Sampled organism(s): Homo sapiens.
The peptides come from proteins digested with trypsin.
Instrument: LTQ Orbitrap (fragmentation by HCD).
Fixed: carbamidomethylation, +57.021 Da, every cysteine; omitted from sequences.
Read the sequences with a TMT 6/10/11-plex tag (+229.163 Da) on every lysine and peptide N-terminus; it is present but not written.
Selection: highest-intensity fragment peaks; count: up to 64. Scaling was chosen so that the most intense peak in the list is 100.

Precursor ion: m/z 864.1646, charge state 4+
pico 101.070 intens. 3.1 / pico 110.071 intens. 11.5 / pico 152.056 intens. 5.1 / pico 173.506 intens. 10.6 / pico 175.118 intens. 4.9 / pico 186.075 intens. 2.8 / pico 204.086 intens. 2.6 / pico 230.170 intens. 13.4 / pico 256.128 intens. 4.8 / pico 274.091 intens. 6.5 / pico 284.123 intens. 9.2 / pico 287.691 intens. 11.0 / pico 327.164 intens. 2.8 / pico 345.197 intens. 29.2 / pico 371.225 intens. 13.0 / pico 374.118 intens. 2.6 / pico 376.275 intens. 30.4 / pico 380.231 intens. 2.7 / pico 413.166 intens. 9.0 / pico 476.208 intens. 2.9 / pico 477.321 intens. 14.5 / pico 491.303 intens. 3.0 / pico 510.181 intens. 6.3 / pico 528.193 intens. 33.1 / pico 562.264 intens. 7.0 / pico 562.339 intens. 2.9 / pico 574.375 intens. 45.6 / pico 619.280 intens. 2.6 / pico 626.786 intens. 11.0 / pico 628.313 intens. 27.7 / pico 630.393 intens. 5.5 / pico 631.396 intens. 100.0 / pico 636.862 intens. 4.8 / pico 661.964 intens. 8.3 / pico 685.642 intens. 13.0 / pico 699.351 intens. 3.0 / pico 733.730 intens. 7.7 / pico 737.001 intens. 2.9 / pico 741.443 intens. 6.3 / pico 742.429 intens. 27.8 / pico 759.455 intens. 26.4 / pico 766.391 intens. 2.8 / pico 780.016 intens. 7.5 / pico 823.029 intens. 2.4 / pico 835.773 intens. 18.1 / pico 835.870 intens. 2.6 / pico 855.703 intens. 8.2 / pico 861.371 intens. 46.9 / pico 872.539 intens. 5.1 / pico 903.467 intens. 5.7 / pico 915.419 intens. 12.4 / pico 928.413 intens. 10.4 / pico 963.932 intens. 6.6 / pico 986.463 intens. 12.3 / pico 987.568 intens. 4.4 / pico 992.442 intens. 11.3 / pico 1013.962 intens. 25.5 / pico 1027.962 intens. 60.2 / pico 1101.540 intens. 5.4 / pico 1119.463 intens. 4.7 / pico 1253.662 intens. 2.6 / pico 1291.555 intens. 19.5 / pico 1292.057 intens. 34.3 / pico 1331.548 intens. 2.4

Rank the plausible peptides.
DPADASEAHESSSRGEAGAPGEEDIQGPTK
Reliability: secure
Other candidates: nothing close

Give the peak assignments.
376.275 y1 | 477.321 y2 | 574.375 y3 | 287.691 y3²⁺ | 631.396 y4 | 759.455 y5 | 380.231 y5²⁺ | 872.539 y6 | 987.568 y7 | 1101.540 y20²⁺ | 345.197 b1 | 628.313 b4 | 699.351 b5 | 915.419 b7 | 986.463 b8 | 562.264 b9²⁺ | 626.786 b10²⁺ | 928.413 b16²⁺ | 619.280 b16³⁺ | 963.932 b17²⁺ | 992.442 b18²⁺ | 661.964 b18³⁺ | 1027.962 b19²⁺ | 685.642 b19³⁺ | 737.001 b21³⁺ | 780.016 b22³⁺ | 823.029 b23³⁺ | 1291.555 b24²⁺ | 861.371 b24³⁺ | 741.443 y5-H2O | 742.429 y5-NH3 | 371.225 y5-H2O²⁺ | 256.128 internal-GPT | 284.123 internal-PAD | 374.118 internal-EED | 413.166 internal-PGEE | 528.193 internal-PGEED | 101.070 immonium Q | 110.071 immonium H | 230.170 tag ion | 1292.057 b24²⁺ isotope

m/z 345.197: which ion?
The ion observed at m/z 345.197 is b1. It represents the first residue (D), charge 1+.